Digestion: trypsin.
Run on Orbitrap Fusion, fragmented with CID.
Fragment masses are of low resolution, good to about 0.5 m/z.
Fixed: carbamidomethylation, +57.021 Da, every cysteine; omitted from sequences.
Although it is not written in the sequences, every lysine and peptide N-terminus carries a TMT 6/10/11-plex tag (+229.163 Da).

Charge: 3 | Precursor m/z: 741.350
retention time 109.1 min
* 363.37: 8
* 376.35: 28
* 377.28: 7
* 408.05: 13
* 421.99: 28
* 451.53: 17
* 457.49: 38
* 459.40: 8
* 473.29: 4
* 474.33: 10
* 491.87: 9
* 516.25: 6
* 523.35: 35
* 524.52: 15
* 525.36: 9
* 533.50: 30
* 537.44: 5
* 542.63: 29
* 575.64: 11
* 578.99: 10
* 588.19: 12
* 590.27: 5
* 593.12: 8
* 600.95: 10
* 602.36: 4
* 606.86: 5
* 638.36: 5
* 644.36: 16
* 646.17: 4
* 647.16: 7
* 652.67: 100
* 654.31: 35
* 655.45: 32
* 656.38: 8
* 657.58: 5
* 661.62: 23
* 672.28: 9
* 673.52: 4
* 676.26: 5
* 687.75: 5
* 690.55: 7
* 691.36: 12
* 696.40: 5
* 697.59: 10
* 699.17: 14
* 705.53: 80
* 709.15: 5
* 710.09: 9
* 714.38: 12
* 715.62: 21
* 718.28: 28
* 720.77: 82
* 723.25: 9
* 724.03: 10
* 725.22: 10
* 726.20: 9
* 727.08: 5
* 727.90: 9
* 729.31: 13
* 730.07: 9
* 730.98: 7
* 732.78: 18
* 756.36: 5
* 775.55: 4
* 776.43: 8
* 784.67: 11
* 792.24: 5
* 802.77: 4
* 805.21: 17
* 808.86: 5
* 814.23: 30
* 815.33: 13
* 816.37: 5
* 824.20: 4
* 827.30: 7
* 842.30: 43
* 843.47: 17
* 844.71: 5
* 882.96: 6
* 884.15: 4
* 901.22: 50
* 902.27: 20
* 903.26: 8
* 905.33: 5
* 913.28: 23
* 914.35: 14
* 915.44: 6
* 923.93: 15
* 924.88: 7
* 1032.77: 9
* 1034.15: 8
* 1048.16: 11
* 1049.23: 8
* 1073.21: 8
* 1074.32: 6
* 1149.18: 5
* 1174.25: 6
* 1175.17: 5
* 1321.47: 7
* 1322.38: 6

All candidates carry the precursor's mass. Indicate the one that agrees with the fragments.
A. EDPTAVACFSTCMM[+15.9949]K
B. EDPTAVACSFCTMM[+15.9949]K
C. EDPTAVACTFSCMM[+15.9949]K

Option C, EDPTAVACTFSCMM[+15.9949]K.

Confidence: good, 95%
Fragment ions: 376.35 y1; 377.28 y1+i; 457.49 b7^2; 523.35 y2; 524.52 y2+i; 575.64 y7^2; 588.19 b9^2; 654.31 y3; 661.62 b10^2; 672.28 b4; 725.22 b5-18; 784.67 b12^2; 814.23 y4; 815.33 y4+i; 842.30 b6; 843.47 b6+i; 901.22 y5; 902.27 y5+i; 913.28 b7; 914.35 b7+i; 1048.16 y6; 1049.23 y6+i; 1321.47 b10; 1322.38 b10+i